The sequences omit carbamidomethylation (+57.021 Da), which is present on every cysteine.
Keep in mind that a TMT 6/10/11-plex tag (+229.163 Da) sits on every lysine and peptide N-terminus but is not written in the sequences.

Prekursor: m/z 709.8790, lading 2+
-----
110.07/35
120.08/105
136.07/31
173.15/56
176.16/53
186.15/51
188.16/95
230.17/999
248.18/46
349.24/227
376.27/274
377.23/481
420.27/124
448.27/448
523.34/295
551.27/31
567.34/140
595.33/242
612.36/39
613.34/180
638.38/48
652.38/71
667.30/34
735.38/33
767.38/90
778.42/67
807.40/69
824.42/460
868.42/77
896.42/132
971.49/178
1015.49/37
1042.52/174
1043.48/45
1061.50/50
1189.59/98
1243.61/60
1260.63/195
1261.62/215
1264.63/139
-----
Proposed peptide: FAFN(deam)GEFK
Confidence: 70%
Other contenders: something else, 30%
Measured neutral mass: 1417.743 Da
Assigned peaks: y1 = 376.27, y2 = 523.34, y3 = 652.38, y5 = 824.42, y6 = 971.49, y7 = 1042.52, b1 = 377.23, b2 = 448.27, b3 = 595.33, b5 = 767.38, b6 = 896.42, b7 = 1043.48, y5-NH3 = 807.40, a1 = 349.24, a2 = 420.27, a3 = 567.34, a6 = 868.42, a7 = 1015.49, imm. F = 120.08, intact tag = 230.17

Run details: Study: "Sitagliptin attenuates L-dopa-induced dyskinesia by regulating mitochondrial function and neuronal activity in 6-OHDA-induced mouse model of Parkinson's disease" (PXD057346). The sample under study is from Mus musculus. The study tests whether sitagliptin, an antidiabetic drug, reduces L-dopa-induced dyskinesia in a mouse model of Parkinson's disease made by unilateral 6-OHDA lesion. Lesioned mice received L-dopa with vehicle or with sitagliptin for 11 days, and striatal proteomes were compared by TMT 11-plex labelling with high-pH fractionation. Protein cleavage by trypsin. The fragmentation method was HCD, and the measurements were made on Orbitrap Exploris 240.